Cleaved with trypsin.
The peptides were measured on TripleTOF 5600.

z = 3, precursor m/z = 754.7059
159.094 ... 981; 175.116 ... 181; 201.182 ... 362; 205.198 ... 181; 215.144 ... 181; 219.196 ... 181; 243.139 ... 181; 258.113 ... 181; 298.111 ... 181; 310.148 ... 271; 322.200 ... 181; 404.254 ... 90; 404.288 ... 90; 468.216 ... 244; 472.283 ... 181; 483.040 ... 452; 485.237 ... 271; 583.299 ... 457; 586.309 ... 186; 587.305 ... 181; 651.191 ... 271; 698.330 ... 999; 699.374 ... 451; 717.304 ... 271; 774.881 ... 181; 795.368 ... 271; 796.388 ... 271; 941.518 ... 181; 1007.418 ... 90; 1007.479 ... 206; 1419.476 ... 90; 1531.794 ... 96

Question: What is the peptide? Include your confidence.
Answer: (+304.21)-YDDPPDWQEILTYFR
Match confidence: 99%

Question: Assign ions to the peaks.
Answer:
159.094: imm(W)
175.116: y1
468.216: y3-NH3
583.299: b2
586.309: y4
698.330: b3
699.374: y5
795.368: b4
941.518: y7
1007.479: b6

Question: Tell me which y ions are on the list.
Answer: y1, y4, y5 and y7.

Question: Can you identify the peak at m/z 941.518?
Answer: The identity of the m/z 941.518 peak is y7: the last 7 residues (EILTYFR), charge 1+.

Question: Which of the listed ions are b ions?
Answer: b2, b3, b4 and b6.